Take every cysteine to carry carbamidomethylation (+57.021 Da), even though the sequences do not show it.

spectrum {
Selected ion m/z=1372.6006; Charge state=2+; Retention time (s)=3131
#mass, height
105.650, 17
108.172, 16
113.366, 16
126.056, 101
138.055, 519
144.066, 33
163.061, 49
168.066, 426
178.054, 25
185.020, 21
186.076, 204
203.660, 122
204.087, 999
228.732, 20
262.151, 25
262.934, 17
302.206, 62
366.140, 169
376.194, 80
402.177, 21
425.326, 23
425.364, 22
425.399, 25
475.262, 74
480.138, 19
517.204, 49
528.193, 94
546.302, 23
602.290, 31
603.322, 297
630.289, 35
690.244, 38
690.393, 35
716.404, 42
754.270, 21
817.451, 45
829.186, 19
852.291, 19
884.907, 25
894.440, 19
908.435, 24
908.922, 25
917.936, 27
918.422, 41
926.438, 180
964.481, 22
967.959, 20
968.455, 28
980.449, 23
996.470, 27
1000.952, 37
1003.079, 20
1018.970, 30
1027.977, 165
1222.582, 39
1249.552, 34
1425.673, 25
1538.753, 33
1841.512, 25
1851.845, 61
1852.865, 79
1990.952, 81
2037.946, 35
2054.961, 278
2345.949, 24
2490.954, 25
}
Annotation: 262.151 (y2 +SR) | 376.194 (y3 +N) | 475.262 (y4 +V) | 546.302 (y5 +A) | 603.322 (y6 +G) | 716.404 (y7 +I) | 817.451 (y8 +T) | 964.481 (y9 +M(+15.99)) | 1222.582 (y12 +GSN) | 402.177 (b3 +WTN) | 517.204 (b4 +D) | 630.289 (b5 +L) | 1249.552 (b11) | 602.290 (a5) | 138.055 (HexNAc fragment) | 144.066 (HexNAc fragment) | 168.066 (HexNAc-2H2O) | 186.076 (HexNAc-H2O) | 204.087 (HexNAc) | 366.140 (HexHexNAc) | 528.193 (Hex2HexNAc) | 926.438 (Y0^2+) | 1027.977 (Y1^2+) | 2054.961 (Y1)
Matches:
- WTNDLGSN(+892.32)M(+15.99)TIGAVNSR | probable
PTMs: an N-glycan of composition HexNAc2Hex3 on N8 and oxidation on M9; Error: +4.1 ppm; Cleavages seen: 11 of 16; Source protein: Avidin (AVD, P02701); Location: 34-50; Species: Gallus gallus; Neutral mass: 2743.187 Da; Order not fixed by the main ion series: W1-N3, G6-N8, S16-R17

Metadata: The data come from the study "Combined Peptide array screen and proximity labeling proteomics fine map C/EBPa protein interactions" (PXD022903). The sample is from Homo sapiens. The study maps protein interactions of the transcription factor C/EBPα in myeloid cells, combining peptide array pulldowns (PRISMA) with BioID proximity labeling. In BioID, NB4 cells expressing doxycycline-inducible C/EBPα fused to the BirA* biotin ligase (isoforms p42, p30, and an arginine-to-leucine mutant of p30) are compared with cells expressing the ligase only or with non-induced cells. Conditions of this sample: strain: NB4; material: cells; genotype: BirA* ligase only (control); extract: neutravidin pulldown of biotinylated proteins; method: BioID, label-free DDA, Q Exactive HF-X. Digest: trypsin. Fragmentation technique: HCD.